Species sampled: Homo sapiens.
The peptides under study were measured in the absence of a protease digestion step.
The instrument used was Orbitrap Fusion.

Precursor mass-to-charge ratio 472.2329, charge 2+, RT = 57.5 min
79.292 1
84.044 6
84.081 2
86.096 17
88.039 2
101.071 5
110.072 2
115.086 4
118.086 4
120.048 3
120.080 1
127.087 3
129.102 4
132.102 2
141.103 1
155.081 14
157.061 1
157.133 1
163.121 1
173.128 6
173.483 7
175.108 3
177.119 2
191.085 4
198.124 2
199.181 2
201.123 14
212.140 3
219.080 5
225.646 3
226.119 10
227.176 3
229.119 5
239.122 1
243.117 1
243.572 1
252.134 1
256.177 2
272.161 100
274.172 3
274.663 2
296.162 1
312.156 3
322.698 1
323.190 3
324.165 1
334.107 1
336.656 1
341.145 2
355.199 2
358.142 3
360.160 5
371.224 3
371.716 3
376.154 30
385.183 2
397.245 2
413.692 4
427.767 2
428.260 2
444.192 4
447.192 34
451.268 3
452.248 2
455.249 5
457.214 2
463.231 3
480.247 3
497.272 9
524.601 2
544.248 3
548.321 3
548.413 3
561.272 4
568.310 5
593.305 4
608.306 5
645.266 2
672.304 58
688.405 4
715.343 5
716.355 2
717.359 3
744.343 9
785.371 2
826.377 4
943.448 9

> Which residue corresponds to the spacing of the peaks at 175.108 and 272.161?
Observed 97.053, residue mass 97.053, matched to proline (P).

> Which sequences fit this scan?
DLM(+15.99)APQPGV
How sure: very high

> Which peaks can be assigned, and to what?
- y3, 272.161
- b6, 672.304
- b4, 447.192
- b3, 376.154
- L/I immonium, 86.096
- internal PG, 155.081
- a2, 201.123
- internal PQ, 226.119
- y5, 497.272
- Q-NH3 immonium, 84.044
- Q immonium, 101.071
- b2, 229.119
- y6, 568.310
- y7, 715.343
- internal M(+15.99)A, 219.080
- b6-CH4SO, 608.306
- y1, 118.086
- internal M(+15.99)APQ, 444.192
- internal M(+15.99)A-CO, 191.085
- b8, 826.377
- b3-CH4SO, 312.156
- precursor-H2O^2, 463.231
- y2, 175.108
- b5, 544.248
- b3-H2O, 358.142
- y5-NH3, 480.247
- internal PG-CO, 127.087
- a1, 88.039
- internal PQ-CO, 198.124

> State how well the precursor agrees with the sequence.
Compared with the calculated m/z (472.2313), the error amounts to +3.4 ppm.

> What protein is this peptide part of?
Mitochondrial import receptor subunit TOM6 homolog (TOMM6, Q96B49), residues 66 to 74.